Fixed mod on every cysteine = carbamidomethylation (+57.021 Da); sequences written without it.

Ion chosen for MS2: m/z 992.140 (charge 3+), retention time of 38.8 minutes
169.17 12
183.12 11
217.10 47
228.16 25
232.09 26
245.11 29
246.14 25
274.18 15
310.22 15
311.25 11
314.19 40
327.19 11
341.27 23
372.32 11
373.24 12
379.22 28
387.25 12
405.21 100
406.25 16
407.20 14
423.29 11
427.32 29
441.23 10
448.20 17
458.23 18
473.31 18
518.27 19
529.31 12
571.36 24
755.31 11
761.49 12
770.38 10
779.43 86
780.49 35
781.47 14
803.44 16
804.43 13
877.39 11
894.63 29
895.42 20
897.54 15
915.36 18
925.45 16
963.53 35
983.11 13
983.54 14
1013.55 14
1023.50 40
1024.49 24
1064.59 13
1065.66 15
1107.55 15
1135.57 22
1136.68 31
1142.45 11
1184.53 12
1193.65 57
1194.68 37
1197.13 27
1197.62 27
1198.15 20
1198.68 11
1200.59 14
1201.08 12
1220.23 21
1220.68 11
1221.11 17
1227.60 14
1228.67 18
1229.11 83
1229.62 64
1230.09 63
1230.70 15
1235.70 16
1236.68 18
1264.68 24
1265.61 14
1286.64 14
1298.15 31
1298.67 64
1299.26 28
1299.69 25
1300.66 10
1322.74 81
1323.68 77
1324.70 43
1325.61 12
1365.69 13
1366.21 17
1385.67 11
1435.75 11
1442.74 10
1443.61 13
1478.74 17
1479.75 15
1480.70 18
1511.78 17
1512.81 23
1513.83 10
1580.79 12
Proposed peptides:
1) MLCIPM(ox)DHGISNGPIEGLEDPASTIYK | 98%
Formula: C128H204N32O43S3
Calculated mass: 2973.3922 Da
Intensity explained: 38%
Source protein: 2-amino-3,7-dideoxy-D-threo-hept-6-ulosonate synthase (aroA', A9A236)
Location: 18-44
Taxon: Nitrosopumilus maritimus
Order not shown by the fragments: M1-L2, P5-D7, H8-I10, S11-N12, P21-T24, Y26-K27
Assigned peaks:
217.10	a2
245.11	b2
310.22	y2
405.21	b3
423.29	y3
518.27	b4
761.49	y7-H2O or b14-H2O 2+
770.38	b14 2+
779.43	y7
780.49	y7 13C
877.39	b7
894.63	y8
1023.50	y9
1024.49	y9 13C
1136.68	y10
1184.53	b10
1193.65	y11
1194.68	y11 13C
1229.11	y23 2+
1322.74	y12
1323.68	y12 13C
1365.69	y25 2+
1385.67	b12
1435.75	y13
1442.74	b13

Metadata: Organism(s): Nitrosopumilus maritimus SCM1. Recorded for this sample: strain: SCM1; material: whole cells; medium: trace metal clean medium with 1 mM ammonia. Enzymatic digestion was performed using trypsin. Spectra were acquired on Orbitrap Fusion. Fragments were measured at unit resolution, so match them within 0.5 m/z.